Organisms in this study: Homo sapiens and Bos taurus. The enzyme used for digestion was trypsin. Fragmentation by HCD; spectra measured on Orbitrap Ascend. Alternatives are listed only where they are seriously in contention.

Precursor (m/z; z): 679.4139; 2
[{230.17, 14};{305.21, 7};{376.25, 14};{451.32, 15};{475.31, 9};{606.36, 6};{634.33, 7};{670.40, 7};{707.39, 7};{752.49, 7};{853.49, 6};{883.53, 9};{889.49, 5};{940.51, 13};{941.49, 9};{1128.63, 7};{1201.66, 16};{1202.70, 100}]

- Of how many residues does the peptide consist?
  Residue count: 7.

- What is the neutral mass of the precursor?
  That works out to 1356.813 Da: (m/z − 1.00728) × 2.

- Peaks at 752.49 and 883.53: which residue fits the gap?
  The step is 131.04; methionine (M) has residue mass 131.04 and matches it.

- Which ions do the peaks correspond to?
  * 451.32 = y1
* 752.49 = y4
* 883.53 = y5
* 376.25 = b1
* 475.31 = b2
* 606.36 = b3
* 707.39 = b4
* 889.49 = b6-18
* 670.40 = precursor-18^2
* 305.21 = tag ion

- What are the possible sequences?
  (tmtpro)-AVMTSIK(tmtpro), confident

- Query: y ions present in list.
  y1, y4 and y5.

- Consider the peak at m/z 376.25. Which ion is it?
  m/z 376.25 is labelled b1, which refers to the first residue (A), charge 1+.

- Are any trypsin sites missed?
  It has none.